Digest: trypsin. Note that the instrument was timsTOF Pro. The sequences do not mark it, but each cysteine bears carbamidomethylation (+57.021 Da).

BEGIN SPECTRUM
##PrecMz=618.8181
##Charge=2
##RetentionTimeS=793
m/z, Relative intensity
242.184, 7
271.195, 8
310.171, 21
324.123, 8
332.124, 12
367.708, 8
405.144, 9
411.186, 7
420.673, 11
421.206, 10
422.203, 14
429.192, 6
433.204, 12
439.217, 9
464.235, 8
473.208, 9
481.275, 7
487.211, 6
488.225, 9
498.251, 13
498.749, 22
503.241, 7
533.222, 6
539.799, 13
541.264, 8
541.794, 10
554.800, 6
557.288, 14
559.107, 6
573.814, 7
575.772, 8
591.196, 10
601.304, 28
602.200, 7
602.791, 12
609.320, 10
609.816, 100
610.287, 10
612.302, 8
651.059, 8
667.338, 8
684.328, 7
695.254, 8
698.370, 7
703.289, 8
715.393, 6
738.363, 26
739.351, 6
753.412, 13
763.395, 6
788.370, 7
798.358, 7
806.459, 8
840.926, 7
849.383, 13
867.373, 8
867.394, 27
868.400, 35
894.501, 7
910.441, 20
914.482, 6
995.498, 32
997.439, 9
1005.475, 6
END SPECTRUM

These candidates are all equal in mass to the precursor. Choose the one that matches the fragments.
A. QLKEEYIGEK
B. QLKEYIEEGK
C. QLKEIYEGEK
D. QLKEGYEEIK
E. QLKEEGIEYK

Option: E; peptide: QLKEEGIEYK. The counts of b and y ions that match are 6 for A, 5 for B, 5 for C, 5 for D and 9 for E.

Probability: 0.99
Fragment annotation: 310.17: y2, 421.21: y3-H2O, 429.19: int(EEGI), 439.22: y3, 464.24: b8^2, 481.28: b4-H2O, 498.25: y8^2, 554.80: y9^2, 609.32: y5, 609.82: p-H2O^2, 667.34: b6-H2O, 738.36: y6, 849.38: y7-H2O, 867.39: y7, 910.44: b8-NH3, 995.50: y8